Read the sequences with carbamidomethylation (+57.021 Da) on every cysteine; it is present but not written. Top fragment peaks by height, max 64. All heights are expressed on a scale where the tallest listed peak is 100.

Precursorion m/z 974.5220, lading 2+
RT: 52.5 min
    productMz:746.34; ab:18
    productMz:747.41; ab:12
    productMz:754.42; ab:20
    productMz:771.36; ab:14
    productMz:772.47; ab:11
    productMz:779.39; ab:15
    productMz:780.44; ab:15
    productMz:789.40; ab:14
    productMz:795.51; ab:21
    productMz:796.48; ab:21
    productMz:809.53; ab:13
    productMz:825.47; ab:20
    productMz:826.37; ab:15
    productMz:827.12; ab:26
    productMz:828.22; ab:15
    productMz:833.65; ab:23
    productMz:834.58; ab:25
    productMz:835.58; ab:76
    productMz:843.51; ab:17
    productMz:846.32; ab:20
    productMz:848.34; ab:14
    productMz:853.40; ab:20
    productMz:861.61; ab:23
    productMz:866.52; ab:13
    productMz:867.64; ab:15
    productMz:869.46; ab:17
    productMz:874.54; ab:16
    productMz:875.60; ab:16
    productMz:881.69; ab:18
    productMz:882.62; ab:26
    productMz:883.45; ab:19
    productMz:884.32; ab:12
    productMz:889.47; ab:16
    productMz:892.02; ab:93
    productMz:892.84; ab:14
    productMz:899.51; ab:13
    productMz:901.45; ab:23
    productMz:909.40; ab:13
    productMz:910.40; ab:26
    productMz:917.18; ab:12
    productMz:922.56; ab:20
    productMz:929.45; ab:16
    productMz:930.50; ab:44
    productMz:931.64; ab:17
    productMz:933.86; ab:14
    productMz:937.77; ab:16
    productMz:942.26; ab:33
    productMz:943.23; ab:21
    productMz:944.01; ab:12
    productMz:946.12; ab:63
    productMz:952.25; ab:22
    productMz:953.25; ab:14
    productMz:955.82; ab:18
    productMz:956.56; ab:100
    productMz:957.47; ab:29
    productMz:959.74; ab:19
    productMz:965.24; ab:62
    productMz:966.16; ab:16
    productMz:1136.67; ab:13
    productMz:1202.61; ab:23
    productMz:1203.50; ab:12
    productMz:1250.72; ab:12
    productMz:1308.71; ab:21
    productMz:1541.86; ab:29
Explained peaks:
  746.34 y6
  1308.71 y11
  1202.61 b11
  1541.86 b14 +PEL
  835.58 b15^2 +Q
  892.02 b16^2 +L
  848.34 b8-NH3
  965.24 prec-H2O^2
  1203.50 b11 13C
Best hit: NQLGLNPQSHLPELQLF 0.99
Modifications: none
Matched intensity: 23%

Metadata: Experimental condition: run type: standard; material: synthetic tryptic peptide pool. Acquired on Orbitrap Fusion ETD with CID. Expect fragment mass errors of up to 0.5 m/z. Source: synthetic peptides.